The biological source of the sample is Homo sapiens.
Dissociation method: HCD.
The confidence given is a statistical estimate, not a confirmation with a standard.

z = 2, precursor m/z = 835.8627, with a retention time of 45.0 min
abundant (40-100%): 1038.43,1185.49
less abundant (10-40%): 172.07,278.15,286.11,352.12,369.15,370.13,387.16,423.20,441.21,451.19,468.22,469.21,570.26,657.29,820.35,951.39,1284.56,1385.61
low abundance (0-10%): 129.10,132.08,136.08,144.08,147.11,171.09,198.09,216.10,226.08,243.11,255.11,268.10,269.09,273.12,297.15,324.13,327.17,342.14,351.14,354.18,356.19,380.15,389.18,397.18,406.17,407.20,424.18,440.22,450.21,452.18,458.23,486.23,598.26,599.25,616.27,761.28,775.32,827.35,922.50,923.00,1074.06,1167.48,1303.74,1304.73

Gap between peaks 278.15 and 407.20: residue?
Gap of 129.05 observed, consistent with residue mass 129.04 for glutamate (E).

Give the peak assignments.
[(147.11, "y1+ +K"), (278.15, "y2+ +M"), (407.20, "y3+ +E"), (570.26, "y4+ +Y"), (657.29, "y5+ +S"), (820.35, "y6+ +Y"), (951.39, "y7+ +M"), (1038.43, "y8+ +S"), (1185.49, "y9+ +F"), (1284.56, "y10+ +V"), (1385.61, "y11+ +T"), (172.07, "b2+ +NG"), (286.11, "b3+ +N"), (387.16, "b4+ +T"), (486.23, "b5+ +V"), (129.10, "y1-H2O+"), (389.18, "y3-H2O+"), (1167.48, "y9-H2O+"), (268.10, "b3-H2O+"), (269.09, "b3-NH3+"), (369.15, "b4-H2O+"), (370.13, "b4-NH3+"), (468.22, "b5-H2O+"), (469.21, "b5-NH3+"), (616.27, "b6-NH3+"), (144.08, "a2+"), (458.23, "a5+"), (827.35, "prec-NH3++"), (198.09, "int NT-H2O"), (216.10, "int NT"), (255.11, "int GNT-H2O"), (273.12, "int GNT"), (136.08, "Y immonium")]

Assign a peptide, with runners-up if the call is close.
NGNTVFSMYSYEMK
Conf.: very high

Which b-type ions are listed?
b2, b3, b4 and b5.

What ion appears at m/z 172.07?
m/z 172.07 = b2+; the first 2 residues (NG), charge 1+.

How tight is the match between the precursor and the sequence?
Calculation gives m/z 835.8631, hence an error of -0.5 ppm.

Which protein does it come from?
Complement C1q tumor necrosis factor-related protein 3 (C1QTNF3, Q9BXJ4), residues 185 to 198.